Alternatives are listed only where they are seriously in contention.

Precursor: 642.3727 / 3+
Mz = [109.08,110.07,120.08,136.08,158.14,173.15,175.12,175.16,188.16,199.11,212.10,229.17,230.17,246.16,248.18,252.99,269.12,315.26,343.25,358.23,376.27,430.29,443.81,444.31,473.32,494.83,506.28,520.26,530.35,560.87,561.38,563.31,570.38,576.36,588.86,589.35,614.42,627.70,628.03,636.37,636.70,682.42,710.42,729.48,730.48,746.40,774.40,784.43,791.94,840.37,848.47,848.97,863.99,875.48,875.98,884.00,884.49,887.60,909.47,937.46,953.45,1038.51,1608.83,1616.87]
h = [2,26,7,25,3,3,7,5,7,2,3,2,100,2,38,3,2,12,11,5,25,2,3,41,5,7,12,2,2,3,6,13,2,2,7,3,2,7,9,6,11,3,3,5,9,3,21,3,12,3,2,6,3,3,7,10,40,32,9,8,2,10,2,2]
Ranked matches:
1) [TMT6plex]-IM[Dioxidation]GPNYTPGK[TMT6plex]K[TMT6plex] 90%
Theoretical neutral mass: 1924.1061 Da | Mass error: -5.1 ppm | Cleavages seen: 7 of 10 | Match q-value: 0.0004 | Order not fixed by the main ion series: P4-N5, P8-K10
Annotated peaks:
376.27 y1
887.60 y4
444.31 y4^2
494.83 y5^2
576.36 y6^2
710.42 y9^2
791.94 y10^2
343.25 b1
506.28 b2
563.31 b3
774.40 b5
937.46 b6
1038.51 b7
315.26 a1
746.40 a5
909.47 a6
636.37 precursor-H2O^3
636.70 precursor-NH3^3
269.12 int GPN
136.08 imm Y
230.17 cleaved tag

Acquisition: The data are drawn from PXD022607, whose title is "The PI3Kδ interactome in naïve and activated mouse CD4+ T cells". In terms of species, the sample is from Mus musculus. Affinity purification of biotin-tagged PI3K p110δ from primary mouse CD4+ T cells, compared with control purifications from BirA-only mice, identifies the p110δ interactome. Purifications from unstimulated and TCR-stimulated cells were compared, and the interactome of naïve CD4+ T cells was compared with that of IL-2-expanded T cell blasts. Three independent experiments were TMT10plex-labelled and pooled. Conditions of this sample: material: CD4+ T cell blasts; extract: streptavidin affinity purification; mixed: p110δ-AviTag vs control pull-down, unstimulated vs TCR-stimulated. Protease for the digest: trypsin. Mass spectrometer Q Exactive Plus, fragmentation HCD.